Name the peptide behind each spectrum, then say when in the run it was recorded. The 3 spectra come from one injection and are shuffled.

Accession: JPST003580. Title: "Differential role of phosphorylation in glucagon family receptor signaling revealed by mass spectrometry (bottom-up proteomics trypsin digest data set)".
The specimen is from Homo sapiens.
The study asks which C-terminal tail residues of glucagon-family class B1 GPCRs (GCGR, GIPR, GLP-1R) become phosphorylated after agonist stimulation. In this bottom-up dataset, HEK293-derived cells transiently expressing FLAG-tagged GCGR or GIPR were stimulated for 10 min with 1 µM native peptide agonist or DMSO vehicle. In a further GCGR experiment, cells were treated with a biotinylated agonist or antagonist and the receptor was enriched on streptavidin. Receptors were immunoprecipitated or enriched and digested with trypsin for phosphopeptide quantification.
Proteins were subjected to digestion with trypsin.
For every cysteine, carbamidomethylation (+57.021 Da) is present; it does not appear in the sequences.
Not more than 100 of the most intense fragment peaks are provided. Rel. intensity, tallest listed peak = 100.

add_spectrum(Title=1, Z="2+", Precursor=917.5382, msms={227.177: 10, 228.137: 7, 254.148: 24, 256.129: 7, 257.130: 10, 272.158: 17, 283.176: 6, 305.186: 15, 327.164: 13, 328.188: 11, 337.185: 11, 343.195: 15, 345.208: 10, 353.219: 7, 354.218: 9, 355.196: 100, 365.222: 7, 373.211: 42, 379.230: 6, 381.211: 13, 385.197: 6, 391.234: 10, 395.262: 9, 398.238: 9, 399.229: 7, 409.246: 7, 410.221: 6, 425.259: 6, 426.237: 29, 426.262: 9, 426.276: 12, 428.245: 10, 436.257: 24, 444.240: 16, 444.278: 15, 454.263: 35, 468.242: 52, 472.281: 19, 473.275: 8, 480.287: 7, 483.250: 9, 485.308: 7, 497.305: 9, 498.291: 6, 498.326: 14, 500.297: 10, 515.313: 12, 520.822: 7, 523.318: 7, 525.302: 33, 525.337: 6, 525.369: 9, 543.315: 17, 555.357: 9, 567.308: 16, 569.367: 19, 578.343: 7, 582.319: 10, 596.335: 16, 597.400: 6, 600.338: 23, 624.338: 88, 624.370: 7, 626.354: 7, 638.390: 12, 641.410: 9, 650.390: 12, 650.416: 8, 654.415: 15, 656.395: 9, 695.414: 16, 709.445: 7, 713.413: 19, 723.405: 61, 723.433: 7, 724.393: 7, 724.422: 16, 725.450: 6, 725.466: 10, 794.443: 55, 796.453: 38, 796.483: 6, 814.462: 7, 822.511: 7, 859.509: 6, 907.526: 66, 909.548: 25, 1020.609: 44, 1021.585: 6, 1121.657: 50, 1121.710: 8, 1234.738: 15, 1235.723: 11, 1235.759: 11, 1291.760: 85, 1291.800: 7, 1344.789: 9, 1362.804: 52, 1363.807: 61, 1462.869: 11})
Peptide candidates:
1. VTATVAGLTLLAVGVYSAK	confident, 99%
Peak annotations:
mz,ion
305.186,y3
468.242,y4
567.308,y5
624.338,y6
723.405,y7
794.443,y8
907.526,y9
454.263,y9 2+
1020.609,y10
1121.657,y11
1234.738,y12
1291.760,y13
1362.804,y14
272.158,b3
373.211,b4
472.281,b5
543.315,b6
600.338,b7
713.413,b8
814.462,b9
1344.789,y14-H2O
254.148,b3-H2O
355.196,b4-H2O
525.302,b6-H2O
582.319,b7-H2O
695.414,b8-H2O
796.453,b9-H2O
909.548,b10-H2O
227.177,internal-LL
1363.807,y14 iso1
Eluted at 71.3 min

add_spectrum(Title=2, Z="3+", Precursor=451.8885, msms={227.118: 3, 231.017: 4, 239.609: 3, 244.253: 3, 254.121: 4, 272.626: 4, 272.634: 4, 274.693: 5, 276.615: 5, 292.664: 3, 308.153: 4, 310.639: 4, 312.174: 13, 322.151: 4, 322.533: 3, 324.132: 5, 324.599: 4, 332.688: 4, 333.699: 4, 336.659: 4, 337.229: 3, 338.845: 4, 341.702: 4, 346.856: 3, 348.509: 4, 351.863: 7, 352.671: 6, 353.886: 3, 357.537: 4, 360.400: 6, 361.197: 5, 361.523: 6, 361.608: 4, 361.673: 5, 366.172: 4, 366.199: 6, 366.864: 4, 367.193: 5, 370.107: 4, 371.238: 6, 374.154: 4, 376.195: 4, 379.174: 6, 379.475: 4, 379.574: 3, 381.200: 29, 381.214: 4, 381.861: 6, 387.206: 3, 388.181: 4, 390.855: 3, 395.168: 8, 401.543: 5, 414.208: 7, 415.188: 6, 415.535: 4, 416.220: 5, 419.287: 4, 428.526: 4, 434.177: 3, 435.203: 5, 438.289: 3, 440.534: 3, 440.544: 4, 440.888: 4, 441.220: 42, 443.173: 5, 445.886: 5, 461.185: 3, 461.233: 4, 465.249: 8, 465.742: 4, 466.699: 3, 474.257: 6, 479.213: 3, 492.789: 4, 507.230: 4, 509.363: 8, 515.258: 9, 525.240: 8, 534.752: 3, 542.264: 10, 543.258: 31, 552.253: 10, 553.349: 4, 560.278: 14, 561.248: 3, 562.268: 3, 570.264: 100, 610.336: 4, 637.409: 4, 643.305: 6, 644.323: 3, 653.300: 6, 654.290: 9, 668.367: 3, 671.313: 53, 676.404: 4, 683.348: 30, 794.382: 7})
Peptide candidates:
1. EREQQIEEHR	confident, 99%
Peak annotations:
mz,ion
312.174,y2
441.220,y3
570.264,y4
683.348,y5
534.752,y8 2+
415.188,b3
543.258,b4
671.313,b5
552.253,y4-H2O
794.382,y6-NH3
461.233,y7-H2O 2+
525.240,b4-H2O
653.300,b5-H2O
654.290,b5-NH3
387.206,a3
515.258,a4
445.886,prec-H2O 3+
414.208,internal-REQ
542.264,internal-REQQ
Eluted at 11.7 min

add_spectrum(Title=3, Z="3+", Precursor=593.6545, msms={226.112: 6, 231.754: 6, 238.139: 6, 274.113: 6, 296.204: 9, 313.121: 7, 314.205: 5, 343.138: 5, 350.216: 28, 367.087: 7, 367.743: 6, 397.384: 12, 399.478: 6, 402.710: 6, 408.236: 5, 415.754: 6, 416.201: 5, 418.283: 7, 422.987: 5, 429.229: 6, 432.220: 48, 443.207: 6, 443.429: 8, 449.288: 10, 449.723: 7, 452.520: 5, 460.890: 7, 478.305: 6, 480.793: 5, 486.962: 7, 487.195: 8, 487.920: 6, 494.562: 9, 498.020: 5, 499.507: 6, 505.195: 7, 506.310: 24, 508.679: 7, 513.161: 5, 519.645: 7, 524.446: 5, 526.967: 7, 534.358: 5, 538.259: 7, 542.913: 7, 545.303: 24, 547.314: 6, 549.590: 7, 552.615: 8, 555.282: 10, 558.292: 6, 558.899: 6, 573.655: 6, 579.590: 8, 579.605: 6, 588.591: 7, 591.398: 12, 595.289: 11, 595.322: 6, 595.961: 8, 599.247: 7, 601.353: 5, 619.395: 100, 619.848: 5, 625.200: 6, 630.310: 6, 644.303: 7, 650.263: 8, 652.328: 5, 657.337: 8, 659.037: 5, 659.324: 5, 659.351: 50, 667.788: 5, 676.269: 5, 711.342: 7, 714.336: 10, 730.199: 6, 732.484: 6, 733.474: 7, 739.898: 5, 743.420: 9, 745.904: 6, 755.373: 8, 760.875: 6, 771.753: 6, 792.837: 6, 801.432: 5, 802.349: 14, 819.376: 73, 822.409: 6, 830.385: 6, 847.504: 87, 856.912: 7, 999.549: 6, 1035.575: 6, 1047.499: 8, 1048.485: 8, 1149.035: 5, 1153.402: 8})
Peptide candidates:
1. VHIVGILDICNLGNNK	confident, 99%
Peak annotations:
mz,ion
432.220,y4
545.303,y5
659.351,y6
819.376,y7
1047.499,y9
350.216,b3
449.288,b4
506.310,b5
619.395,b6
732.484,b7
847.504,b8
480.793,b9 2+
802.349,y7-NH3
657.337,y12-NH3 2+
591.398,a6
Eluted at 58.2 min